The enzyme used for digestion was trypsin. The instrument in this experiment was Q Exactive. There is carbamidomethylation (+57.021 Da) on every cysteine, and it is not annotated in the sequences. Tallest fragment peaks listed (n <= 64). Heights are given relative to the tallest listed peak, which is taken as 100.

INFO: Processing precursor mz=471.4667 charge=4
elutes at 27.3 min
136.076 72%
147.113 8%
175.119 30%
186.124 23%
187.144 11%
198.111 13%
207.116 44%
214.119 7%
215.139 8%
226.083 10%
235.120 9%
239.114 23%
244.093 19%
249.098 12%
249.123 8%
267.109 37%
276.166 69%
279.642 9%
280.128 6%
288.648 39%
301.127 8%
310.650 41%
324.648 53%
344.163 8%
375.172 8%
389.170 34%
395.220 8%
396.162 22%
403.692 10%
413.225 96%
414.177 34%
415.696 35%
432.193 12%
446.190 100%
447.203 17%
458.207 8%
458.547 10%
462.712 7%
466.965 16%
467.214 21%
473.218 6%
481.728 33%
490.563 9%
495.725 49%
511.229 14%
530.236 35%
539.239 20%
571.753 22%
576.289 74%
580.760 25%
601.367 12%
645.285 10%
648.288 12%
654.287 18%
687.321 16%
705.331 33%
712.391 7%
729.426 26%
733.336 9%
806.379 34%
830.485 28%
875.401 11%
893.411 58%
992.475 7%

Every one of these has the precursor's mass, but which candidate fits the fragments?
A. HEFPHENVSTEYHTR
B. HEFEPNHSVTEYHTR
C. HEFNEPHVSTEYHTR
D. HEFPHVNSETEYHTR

Answer: A, HEFPHENVSTEYHTR. Matching b and y ions: 22 for A, 16 for B, 19 for C and 18 for D.

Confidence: confident, 99%
Annotation: imm(Y) = 136.076, y1 = 175.119, int(NV-CO) = 186.124, y3-H2O 2+ = 198.111, y3 2+ = 207.116, int(NV) = 214.119, int(EN-H2O) = 226.083, int(PH) = 235.120, a2 = 239.114, int(EN) = 244.093, b2-H2O = 249.098, b2 = 267.109, y2 = 276.166, y4-H2O 2+ = 279.642, y4 2+ = 288.648, int(YH) = 301.127, b5 2+ = 324.648, y5-H2O 2+ = 344.163, b6 2+ = 389.170, b3-H2O = 396.162, y6 2+ = 403.692, y3 = 413.225, b3 = 414.177, b7 2+ = 446.190, prec-H2O 4+ = 466.965, prec-NH3 4+ = 467.214, y12 3+ = 490.563, b8 2+ = 495.725, b4 = 511.229, b9-H2O 2+ = 530.236, b9 2+ = 539.239, y4 = 576.289, b10-H2O 2+ = 580.760, b11-H2O 2+ = 645.285, b5 = 648.288, b11 2+ = 654.287, y5-H2O = 687.321, y5 = 705.331, y6 = 806.379, y7-H2O = 875.401, y7 = 893.411, y8 = 992.475